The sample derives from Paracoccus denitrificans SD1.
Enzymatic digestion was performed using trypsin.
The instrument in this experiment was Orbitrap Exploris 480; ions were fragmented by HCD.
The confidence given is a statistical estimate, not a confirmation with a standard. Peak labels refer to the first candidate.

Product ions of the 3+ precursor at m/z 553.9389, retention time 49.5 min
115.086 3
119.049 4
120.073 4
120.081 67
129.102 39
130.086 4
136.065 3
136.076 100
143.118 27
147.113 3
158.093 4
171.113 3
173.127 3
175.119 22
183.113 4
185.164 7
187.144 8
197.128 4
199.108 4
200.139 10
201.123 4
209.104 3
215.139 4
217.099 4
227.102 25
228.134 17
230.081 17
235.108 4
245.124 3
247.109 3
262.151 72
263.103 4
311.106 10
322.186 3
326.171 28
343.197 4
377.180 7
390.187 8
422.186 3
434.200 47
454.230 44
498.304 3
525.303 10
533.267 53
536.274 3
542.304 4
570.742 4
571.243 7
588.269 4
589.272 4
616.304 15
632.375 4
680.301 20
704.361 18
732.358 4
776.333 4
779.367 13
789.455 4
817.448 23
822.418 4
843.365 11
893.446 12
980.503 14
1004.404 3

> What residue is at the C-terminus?
R = arginine.

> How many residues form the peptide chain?
Number of residues: 14.

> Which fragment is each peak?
{"y(1)": 175.119, "y(2)": 262.151, "y(3)": 377.180, "y(4)": 434.200, "y(5)": 533.267, "y(6)": 680.301, "y(7)": 843.365, "y(7)(2+)": 422.186, "b(6)": 704.361, "b(7)": 817.448, "b(8)": 980.503, "y(1)-17": 158.093, "y(2)-17": 245.124, "y(6)-64": 616.304, "y(7)-64": 779.367, "y(7)-64(2+)": 390.187, "a(7)": 789.455, "internal GI-28": 143.118, "internal GI": 171.113, "internal M[Oxidation]V": 247.109, "internal YM[Oxidation]": 311.106, "imm. F": 120.081, "imm. Y": 136.076}

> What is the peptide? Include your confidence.
IKEEFGIYM[Oxidation]VGDSR [very strong]

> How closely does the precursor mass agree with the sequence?
Compared with the calculated m/z (553.9397), the error amounts to -1.5 ppm.